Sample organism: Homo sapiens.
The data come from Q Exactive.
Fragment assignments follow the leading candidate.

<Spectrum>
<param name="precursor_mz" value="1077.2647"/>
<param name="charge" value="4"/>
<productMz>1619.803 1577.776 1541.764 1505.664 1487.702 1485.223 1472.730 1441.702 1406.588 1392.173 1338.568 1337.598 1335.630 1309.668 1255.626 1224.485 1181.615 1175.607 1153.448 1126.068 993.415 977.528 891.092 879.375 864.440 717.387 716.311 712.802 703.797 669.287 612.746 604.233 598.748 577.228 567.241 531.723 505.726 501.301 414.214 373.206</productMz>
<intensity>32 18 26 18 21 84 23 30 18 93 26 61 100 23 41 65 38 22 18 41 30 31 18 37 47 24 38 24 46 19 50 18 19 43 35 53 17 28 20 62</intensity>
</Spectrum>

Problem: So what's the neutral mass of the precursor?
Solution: Evaluating 4 × (m/z − 1.00728) gives 4305.030 Da.

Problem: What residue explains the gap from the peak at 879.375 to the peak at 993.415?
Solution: A gap of 114.040 fits asparagine (N), residue mass 114.043.

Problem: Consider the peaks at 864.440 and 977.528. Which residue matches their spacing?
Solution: Here the gap is 113.088, a match for leucine or isoleucine (L/I) with its residue mass of 113.084.

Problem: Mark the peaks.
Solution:
ion	m/z
y3	373.206
b3	414.214
y4	501.301
b9++	577.228
b10-NH3++	604.233
b10++	612.746
b11++	669.287
b12-H2O++	703.797
b12++	712.802
b6	716.311
y7	864.440
b7	879.375
y8	977.528
b8	993.415
y18++	1126.068
b9	1153.448
y19++	1175.607
y10	1181.615
b10	1224.485
y20++	1255.626
y11	1309.668
y21++	1335.630
y22++	1392.173
b12-H2O	1406.588
y23++	1441.702
y12	1472.730
y24++	1485.223
b13-H2O	1505.664
y25++	1541.764
y13	1619.803

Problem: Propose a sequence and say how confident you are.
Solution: LYHC(cam)AAYNC(cam)AISVIC(cam)C(cam)VFNELKFYQGFLFSEKPEK, probability 99%

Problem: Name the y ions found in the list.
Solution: y3, y4, y7, y8, y10, y11, y12, y13, y18, y19, y20, y21, y22, y23, y24 and y25.

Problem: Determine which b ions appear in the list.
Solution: b3, b6, b7, b8, b9, b10, b11 and b12.

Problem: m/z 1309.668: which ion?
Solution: Ion: y11. m/z: 1309.668. Corresponds to the last 11 residues (QGFLFSEKPEK), charge 1+.